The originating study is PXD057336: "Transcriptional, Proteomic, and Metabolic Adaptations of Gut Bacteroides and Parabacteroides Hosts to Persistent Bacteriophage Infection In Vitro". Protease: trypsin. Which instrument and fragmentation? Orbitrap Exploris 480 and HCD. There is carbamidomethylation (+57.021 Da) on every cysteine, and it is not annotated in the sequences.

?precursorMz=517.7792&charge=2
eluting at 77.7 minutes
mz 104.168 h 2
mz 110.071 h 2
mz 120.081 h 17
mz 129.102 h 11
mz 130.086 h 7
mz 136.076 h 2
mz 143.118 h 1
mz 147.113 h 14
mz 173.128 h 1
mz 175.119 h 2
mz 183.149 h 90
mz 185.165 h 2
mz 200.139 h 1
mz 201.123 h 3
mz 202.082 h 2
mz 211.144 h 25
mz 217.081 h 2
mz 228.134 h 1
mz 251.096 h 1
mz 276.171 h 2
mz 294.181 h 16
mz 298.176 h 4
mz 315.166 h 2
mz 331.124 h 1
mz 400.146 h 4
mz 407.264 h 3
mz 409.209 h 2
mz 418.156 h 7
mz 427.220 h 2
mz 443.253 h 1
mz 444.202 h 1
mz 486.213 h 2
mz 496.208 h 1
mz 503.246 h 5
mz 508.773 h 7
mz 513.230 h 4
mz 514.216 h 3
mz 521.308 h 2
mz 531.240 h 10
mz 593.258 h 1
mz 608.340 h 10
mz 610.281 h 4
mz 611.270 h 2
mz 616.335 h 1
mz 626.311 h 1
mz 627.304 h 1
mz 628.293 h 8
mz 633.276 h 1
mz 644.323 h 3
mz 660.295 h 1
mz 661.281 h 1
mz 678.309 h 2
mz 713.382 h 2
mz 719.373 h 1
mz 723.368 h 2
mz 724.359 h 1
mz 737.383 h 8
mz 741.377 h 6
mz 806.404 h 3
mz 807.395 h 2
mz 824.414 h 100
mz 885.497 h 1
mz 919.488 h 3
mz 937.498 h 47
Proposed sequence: SLENSPLFK (probable)
Elemental formula: C47H75N11O15
Calculated mass: 1033.5444 Da
Mass error: -0.5 ppm
Neutral mass: 1033.544 Da
Stretches of unproven order: S1-L2, E3-S5
Identified fragments: 120.08 [imm F], 129.10 [y1-H2O], 130.09 [y1-NH3], 147.11 [y1], 173.13 [a2], 201.12 [b2], 276.17 [y2-H2O], 294.18 [y2], 298.18 [internal SPL], 331.12 [internal ENS], 407.26 [y3], 409.21 [y7-NH3++], 503.25 [a5], 508.77 [parent-H2O++], 513.23 [b5-H2O], 514.22 [b5-NH3], 531.24 [b5], 610.28 [b6-H2O], 611.27 [b6-NH3], 628.29 [b6], 713.38 [a7], 723.37 [b7-H2O], 741.38 [b7]